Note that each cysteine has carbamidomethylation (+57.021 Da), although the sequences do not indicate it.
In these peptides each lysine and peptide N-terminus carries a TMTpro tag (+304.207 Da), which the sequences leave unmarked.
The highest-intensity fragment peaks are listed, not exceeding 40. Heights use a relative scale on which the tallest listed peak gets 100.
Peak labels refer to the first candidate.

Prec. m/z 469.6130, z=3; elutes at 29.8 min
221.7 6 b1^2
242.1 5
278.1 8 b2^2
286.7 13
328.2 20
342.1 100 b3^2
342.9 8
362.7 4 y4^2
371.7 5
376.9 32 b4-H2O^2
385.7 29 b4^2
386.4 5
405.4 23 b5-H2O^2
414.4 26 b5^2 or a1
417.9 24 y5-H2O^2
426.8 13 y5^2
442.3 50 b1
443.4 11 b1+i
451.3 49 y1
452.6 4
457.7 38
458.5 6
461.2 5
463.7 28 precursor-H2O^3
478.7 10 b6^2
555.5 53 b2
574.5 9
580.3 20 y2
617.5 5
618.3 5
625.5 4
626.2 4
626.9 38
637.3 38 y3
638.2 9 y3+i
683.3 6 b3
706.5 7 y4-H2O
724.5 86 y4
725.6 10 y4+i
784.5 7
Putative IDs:
1) HLQSGEK (prob. 99%)
PTMs: only the fixed ones | Chemical formula: C49[13C]14H105N13[15N]4O18 | Theoretical neutral mass: 1405.8175 Da | Mass error: -0.2 ppm | Intensity explained: 78% | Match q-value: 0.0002 | Source protein: Cell cycle and apoptosis regulator protein 2 (Ccar2, Q8VDP4) | Organism: Mus musculus

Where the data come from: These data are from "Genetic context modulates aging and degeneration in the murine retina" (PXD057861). Organism(s): Mus musculus. Experimental condition: material: retina; mixed conditions: nine mouse strains at 4, 12 and 18 months, both sexes, plus pooled carrier channel. The digest was prepared with trypsin. The instrument was Orbitrap Eclipse, and the fragmentation method was CID. Low-resolution MS/MS; allow 0.5 m/z on fragment masses.